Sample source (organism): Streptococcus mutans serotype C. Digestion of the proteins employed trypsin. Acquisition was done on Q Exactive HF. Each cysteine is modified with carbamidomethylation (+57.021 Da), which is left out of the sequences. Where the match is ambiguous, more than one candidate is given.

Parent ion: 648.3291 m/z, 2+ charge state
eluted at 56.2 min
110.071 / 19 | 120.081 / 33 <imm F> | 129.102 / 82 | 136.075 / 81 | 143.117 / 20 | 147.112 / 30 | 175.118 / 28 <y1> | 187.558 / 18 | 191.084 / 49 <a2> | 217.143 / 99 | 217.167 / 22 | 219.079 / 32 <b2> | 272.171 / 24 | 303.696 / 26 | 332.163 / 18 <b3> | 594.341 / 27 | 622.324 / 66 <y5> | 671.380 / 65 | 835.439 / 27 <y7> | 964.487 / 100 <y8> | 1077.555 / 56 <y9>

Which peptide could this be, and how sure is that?
M[Oxidation]ALENVSVNFR
Est. probability: 90%

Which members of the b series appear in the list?
b2 and b3.

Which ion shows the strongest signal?
That's y8 at m/z 964.487, in other words the last 8 residues (ENVSVNFR), charge 1+.